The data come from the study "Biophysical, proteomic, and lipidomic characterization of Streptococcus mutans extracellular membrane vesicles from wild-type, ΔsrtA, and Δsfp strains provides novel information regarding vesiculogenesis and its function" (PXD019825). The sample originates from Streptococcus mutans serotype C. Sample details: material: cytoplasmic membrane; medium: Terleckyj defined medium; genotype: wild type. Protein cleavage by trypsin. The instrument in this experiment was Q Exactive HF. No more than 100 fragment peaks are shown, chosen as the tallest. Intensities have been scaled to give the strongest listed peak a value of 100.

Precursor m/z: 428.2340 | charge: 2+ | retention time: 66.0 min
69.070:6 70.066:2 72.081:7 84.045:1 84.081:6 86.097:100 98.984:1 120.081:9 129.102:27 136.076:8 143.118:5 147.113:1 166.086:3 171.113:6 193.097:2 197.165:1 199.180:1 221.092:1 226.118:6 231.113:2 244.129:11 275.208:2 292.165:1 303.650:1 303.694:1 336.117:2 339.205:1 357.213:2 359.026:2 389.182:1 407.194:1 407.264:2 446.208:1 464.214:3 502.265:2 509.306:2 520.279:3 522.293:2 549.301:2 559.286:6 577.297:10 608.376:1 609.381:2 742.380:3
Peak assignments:
mz,ion
166.086,y1
407.264,y3
522.293,y4
742.380,y6
171.113,b2
577.297,b5
559.286,b5-18
143.118,a2
549.301,a5
193.097,internal GY-28
221.092,internal GY
244.129,internal DK
336.117,internal GYD
357.213,internal DKL
407.194,internal YDK
464.214,internal GYDK
520.279,internal YDKL
84.081,imm. K-17
86.097,imm. L/I
120.081,imm. F
136.076,imm. Y
Top hit: IGYDKLF
Estimated confidence: 0.99
Modifications: none; Elemental formula: C42H62N8O11; Calculated monoisotopic mass: 854.4538 Da; Backbone bonds with an ion: 6 of 6; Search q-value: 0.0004; Measured neutral mass: 854.453 Da